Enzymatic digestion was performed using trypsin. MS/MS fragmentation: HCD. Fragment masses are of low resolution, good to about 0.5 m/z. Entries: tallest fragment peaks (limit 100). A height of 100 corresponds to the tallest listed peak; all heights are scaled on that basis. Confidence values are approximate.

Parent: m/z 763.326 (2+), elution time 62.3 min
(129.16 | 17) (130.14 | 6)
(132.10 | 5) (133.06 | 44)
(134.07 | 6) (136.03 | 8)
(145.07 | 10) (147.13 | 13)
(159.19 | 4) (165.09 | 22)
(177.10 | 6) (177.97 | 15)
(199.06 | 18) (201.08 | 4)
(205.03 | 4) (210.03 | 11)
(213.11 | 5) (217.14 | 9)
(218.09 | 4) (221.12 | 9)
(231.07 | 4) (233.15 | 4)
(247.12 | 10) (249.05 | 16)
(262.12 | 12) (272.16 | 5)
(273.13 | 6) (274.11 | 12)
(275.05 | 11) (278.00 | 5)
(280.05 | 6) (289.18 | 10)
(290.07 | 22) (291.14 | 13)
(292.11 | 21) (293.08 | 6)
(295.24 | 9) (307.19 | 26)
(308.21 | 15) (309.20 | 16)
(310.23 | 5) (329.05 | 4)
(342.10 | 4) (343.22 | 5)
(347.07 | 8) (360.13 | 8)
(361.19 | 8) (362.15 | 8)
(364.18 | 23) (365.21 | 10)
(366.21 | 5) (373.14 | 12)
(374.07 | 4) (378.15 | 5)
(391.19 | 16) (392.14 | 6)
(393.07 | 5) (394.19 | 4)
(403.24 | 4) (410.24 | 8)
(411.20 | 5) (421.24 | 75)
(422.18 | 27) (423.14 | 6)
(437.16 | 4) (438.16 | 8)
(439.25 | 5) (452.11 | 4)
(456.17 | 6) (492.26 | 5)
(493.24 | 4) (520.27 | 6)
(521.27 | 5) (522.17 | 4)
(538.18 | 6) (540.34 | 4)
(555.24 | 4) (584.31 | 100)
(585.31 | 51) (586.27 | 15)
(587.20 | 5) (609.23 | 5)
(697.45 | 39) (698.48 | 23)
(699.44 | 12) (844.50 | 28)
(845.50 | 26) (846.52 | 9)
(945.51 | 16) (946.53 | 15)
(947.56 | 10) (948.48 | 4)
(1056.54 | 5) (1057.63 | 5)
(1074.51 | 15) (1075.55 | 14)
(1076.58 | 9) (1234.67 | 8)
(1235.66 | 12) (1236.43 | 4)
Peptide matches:
- SGFC(+57.02)ETFIYGGC(+57.02)K, probability 0.99
Formula: C67H96N16O21S2
Neutral mass: 1524.637 Da
Peak labels: [(129.16, "y_1-H2O"), (136.03, "imm. Y"), (145.07, "b_2"), (147.13, "y_1"), (274.11, "b_3-H2O"), (289.18, "y_2-H2O"), (292.11, "b_3"), (307.19, "y_2"), (364.18, "y_3"), (403.24, "y_4-H2O"), (421.24, "y_4"), (422.18, "y_4 M+1"), (452.11, "b_4"), (584.31, "y_5"), (585.31, "y_5 M+1"), (697.45, "y_6"), (698.48, "y_6 M+1"), (844.50, "y_7"), (945.51, "y_8"), (1056.54, "y_9-H2O"), (1074.51, "y_9"), (1234.67, "y_10")]